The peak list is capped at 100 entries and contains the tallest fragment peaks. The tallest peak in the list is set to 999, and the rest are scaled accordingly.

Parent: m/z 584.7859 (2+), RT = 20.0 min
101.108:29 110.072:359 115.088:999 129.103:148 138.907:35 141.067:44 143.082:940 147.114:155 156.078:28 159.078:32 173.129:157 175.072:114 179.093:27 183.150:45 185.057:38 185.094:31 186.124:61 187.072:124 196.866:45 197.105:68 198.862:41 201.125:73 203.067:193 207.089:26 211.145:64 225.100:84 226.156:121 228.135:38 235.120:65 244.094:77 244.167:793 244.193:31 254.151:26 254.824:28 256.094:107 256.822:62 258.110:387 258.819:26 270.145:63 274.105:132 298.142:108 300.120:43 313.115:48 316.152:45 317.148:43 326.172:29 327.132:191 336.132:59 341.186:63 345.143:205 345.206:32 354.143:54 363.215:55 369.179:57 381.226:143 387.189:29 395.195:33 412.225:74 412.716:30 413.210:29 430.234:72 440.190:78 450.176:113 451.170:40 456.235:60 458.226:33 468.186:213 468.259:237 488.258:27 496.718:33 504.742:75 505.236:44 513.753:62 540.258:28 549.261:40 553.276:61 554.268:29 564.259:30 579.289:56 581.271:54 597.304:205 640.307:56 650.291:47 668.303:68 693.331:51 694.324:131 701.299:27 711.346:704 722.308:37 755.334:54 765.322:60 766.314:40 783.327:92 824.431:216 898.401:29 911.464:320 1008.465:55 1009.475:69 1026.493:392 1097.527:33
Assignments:
147.114: y1 +K
244.167: y2 +P
381.226: y3 +H
468.259: y4 +S
597.304: y5 +E
711.346: y6 +N
824.431: y7 +L
412.716: y7 2+
911.464: y8 +S
456.235: y8 2+
1026.493: y9 +D
513.753: y9 2+
1097.527: y10 +A
143.082: b2 +AA
258.110: b3 +D
345.143: b4 +S
458.226: b5 +L
129.103: y1-H2O
226.156: y2-H2O
363.215: y3-H2O
579.289: y5-H2O
693.331: y6-H2O
694.324: y6-NH3
504.742: y9-H2O 2+
505.236: y9-NH3 2+
540.258: y10-H2O 2+
327.132: b4-H2O
115.088: a2
317.148: a4
430.234: a5
159.078: internal AD-CO
173.129: internal SL-CO
175.072: internal DS-CO
185.057: internal DS-H2O
187.072: internal AD
197.105: internal SH-CO
201.125: internal SL
203.067: internal DS
207.089: internal SH-H2O
225.100: internal SH
228.135: internal LN
235.120: internal HP
244.094: internal NE
256.094: internal ADS-H2O
274.105: internal ADS
298.142: internal DSL-H2O
316.152: internal DSL
336.132: internal ESH-H2O
354.143: internal ESH
387.189: internal ADSL
468.186: internal NESH
101.108: imm K
110.072: imm H
Candidate sequences:
- AADSLNESHPK (secure)
Theoretical neutral mass: 1167.5520 Da
Precursor mass error: +4.5 ppm
Matched intensity: 81%
Bonds covered: 10 of 10
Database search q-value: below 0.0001
From protein: protein disulfide-isomerase (PDI1, A0A1D8PR99)
Position in protein: 79-89
Protein's organism: Candida albicans
Precursor neutral mass: 1167.557 Da
Residues whose order the peaks leave open: none

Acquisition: The sample comes from Candida albicans. Sample details: material: isolated mitochondria; extract: FASP trypsin digest. Digestion protease: trypsin. Recorded with HCD fragmentation (instrument: LTQ Orbitrap Elite).